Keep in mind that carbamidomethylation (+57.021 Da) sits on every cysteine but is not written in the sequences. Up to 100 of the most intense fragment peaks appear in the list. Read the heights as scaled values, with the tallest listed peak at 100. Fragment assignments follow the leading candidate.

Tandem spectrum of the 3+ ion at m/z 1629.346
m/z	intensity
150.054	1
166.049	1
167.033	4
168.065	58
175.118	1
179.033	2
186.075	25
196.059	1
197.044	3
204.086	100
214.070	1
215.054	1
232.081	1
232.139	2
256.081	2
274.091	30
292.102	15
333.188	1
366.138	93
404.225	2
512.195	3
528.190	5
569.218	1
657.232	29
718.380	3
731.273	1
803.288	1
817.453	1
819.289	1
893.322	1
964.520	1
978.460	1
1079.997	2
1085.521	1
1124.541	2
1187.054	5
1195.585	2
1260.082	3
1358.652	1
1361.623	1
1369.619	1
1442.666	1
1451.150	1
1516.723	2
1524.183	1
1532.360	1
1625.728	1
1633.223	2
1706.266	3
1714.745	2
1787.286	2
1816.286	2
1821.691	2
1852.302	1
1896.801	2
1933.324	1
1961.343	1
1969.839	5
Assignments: y1+ +R at 175.118 | y2+ +G at 232.139 | y3+ +T at 333.188 | y4+ +A at 404.225 | y7+ +SNL at 718.380 | y8+ +V at 817.453 | y9+ +F at 964.520 | y10+ +C at 1124.541 | y11+ +A at 1195.585 | y12+ +Y at 1358.652 | y14+ +GT at 1516.723 | y18++ at 978.460 | y13-NH3+ at 1442.666 | ox HexNAc-2H2O at 168.065 | ox HexNAc-H2O at 186.075 | ox HexNAc at 204.086 | ox NeuAc-H2O at 274.091 | ox NeuAc at 292.102 | ox HexHexNAc at 366.138 | ox HexHexNAcFuc at 512.195 | ox Hex2HexNAc at 528.190 | ox HexHexNAcNeuAc at 657.232 | Y0++ at 1085.521 | Y1++ at 1187.054 | Y1+Fuc++ at 1260.082 | Y2+Fuc++ at 1361.623 | Y3++ at 1369.619
Candidates, best first:
- ITPNNN(HexNAc5Hex6Fuc1NeuAc2)GTYACFVSNLATGR [fairly confident]
PTMs: an N-glycan of composition HexNAc5Hex6Fuc1NeuAc2 on N6
Formula: C196H313N35O106S
Share of listed intensity explained: 87%
Cleavages seen: 12 of 19
Observed mass: 4885.016 Da
Residues whose order the peaks leave open: I1-T2, P3-N6, G7-T8, S14-L16

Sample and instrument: Proteins were digested with trypsin. The experiment used HCD for fragmentation.